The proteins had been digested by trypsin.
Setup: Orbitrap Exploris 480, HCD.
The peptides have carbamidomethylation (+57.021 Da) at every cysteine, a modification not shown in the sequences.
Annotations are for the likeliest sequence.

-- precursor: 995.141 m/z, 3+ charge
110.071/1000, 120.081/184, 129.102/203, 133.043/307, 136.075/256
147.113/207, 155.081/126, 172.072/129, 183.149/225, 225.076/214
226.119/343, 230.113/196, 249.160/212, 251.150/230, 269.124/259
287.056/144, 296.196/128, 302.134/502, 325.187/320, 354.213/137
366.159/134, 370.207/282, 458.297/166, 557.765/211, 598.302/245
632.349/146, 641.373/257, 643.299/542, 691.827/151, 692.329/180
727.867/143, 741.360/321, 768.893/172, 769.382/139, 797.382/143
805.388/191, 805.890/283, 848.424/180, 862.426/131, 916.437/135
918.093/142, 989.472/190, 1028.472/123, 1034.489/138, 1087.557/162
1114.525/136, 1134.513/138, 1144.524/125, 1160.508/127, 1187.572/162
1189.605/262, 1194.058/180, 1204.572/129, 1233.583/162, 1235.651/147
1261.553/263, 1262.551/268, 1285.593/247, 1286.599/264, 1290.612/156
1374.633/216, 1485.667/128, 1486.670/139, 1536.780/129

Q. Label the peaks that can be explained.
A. y(3)+ = 370.207 | y(5)+ = 598.302 | y(8)+ = 916.437 | y(10)+ = 1160.508 | y(11)+ = 1261.553 | y(12)+ = 1374.633 | b(2)+ = 172.072 | b(3)+ = 269.124 | b(6)+ = 632.349 | b(8)+ = 848.424 | b(10)+ = 1114.525 | b(10)++ = 557.765 | b(12)+ = 1285.593 | b(12)++ = 643.299 | b(13)++ = 691.827 | b(14)++ = 741.360 | b(15)++ = 805.388 | b(19)++ = 1034.489 | y(13)-NH3+ = 1485.667 | b(23)-NH3++ = 1233.583 | parent-NH3+++ = 989.472 | int. IH = 251.150 | int. NPI = 325.187 | int. PMH = 366.159 | H immonium = 110.071 | F immonium = 120.081 | b(13)++ 13C = 692.329 | b(15)++ 13C = 805.890 | y(11)+ 13C = 1262.551 | b(12)+ 13C = 1286.599 | y(13)-NH3+ 13C = 1486.670

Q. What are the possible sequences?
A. GNPIHLTDEHGNPVQLTDEFGNPMHIT
Match confidence: 99%